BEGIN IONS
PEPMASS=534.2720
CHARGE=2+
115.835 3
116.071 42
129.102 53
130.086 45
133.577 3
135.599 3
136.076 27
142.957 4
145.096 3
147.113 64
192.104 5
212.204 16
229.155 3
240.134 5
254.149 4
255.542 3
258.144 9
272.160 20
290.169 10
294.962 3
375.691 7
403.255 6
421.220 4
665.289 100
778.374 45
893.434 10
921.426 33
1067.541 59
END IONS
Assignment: YTREDIE(+14.02)K - high
Mods: methylation on E7; Chemical formula: C46H74N12O17; Theoretical neutral mass: 1066.5295 Da; Cleavages seen: 4 of 7; Source protein: Glutamine synthetase (glnA, P12425); Location: 4-11; Neutral mass: 1066.529 Da; Residues the ladder does not order: Y1-R3, E4-D5
Peak identities: [(147.11, "y1"), (290.17, "y2"), (403.26, "y3"), (421.22, "b3"), (665.29, "b5"), (778.37, "b6"), (921.43, "b7"), (129.10, "y1-H2O"), (130.09, "y1-NH3"), (272.16, "y2-H2O"), (893.43, "a7"), (1067.54, "parent"), (136.08, "imm Y")]

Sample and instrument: Sample: Bacillus subtilis subsp. subtilis str. 168. The sample: strain: 168. Protease used: trypsin. Acquisition was done on Q Exactive.